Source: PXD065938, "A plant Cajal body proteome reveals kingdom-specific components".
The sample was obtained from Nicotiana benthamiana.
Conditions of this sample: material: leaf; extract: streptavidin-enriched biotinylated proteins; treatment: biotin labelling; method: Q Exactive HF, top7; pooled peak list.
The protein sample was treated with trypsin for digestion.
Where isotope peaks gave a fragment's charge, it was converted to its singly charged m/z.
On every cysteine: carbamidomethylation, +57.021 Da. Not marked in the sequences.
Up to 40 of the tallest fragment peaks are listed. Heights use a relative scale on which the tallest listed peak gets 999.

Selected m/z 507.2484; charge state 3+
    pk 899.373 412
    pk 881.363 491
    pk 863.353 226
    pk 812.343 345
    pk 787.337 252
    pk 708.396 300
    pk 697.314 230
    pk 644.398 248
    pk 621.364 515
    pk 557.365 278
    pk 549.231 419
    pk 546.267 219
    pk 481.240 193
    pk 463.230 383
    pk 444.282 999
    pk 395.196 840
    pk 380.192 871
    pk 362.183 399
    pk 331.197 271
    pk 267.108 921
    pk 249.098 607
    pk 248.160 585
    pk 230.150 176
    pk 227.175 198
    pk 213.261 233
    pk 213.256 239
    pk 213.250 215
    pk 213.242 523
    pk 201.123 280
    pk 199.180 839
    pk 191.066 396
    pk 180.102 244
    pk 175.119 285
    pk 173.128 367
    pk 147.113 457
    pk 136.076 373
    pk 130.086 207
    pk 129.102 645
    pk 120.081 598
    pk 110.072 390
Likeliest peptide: EHLTTDDSLLM[Oxidation]TK
Certainty: 99%
Not ruled out: none
Precursor mass error: -0.1 ppm; Intensity explained: 75%; Backbone bonds with an ion: 9 of 12; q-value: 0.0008; Observed mass: 1518.723 Da; Order not shown by the fragments: E1-H2, T5-D6
Identified fragments: 110.072 [immonium H], 129.102 [y1-H2O], 130.086 [y1-NH3], 147.113 [y1], 173.128 [internal SL-CO], 199.180 [internal LL-CO], 201.123 [internal SL], 227.175 [internal LL], 230.150 [y2-H2O], 248.160 [y2], 249.098 [b2-H2O], 267.108 [b2], 331.197 [y3-CH4SO], 362.183 [b3-H2O], 380.192 [b3], 395.196 [y3], 444.282 [y4-CH4SO], 463.230 [b4-H2O], 481.240 [b4], 557.365 [y5-CH4SO], 621.364 [y5], 644.398 [y6-CH4SO], 697.314 [b6], 708.396 [y6], 812.343 [b7], 881.363 [b8-H2O], 899.373 [b8]